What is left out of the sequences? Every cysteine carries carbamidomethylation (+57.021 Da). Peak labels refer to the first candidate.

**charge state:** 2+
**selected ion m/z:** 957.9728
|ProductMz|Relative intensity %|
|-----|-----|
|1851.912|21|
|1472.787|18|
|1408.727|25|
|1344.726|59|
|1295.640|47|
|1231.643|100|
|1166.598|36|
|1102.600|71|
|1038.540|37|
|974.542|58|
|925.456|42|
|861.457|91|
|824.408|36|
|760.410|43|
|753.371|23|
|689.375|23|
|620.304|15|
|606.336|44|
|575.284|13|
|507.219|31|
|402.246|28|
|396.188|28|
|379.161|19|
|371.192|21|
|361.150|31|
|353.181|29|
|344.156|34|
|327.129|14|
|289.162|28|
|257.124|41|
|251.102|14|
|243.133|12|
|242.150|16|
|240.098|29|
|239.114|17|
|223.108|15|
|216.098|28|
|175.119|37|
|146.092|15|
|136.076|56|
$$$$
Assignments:
- 175.119: y1
- 289.162: y2
- 402.246: y3
- 606.336: y5
- 753.371: y6
- 824.408: y7
- 925.456: y8
- 1038.540: y9
- 1166.598: y10
- 1295.640: y11
- 1408.727: y12
- 251.102: b2
- 379.161: b3
- 507.219: b4
- 620.304: b5
- 689.375: y6-CH4SO
- 760.410: y7-CH4SO
- 861.457: y8-CH4SO
- 974.542: y9-CH4SO
- 1102.600: y10-CH4SO
- 575.284: y10-NH3^2
- 1231.643: y11-CH4SO
- 1344.726: y12-CH4SO
- 1472.787: y13-CH4SO
- 361.150: b3-H2O
- 223.108: a2
- 216.098: internal SQ
- 242.150: internal QL
- 243.133: internal LE
- 257.124: internal QQ
- 344.156: internal SQQ
- 353.181: internal QLE-H2O
- 371.192: internal QLE
- 136.076: Y immonium
Proposed sequence: YSQQLEQLTAM[Oxidation]GFLNR (0.99)
PTMs: oxidation on M11
Chemical formula: C83H131N23O27S
Calculated monoisotopic mass: 1913.9305 Da
Bonds covered: 13 of 15
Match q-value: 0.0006
Observed mass: 1913.931 Da
Residues the ladder does not order: Y1-S2, G12-F13

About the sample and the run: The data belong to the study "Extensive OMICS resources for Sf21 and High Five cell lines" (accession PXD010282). Species in the dataset: Spodoptera frugiperda and Trichoplusia ni. Peptides were produced with trypsin as the protease. Note that fragments of known charge are reported as if singly charged.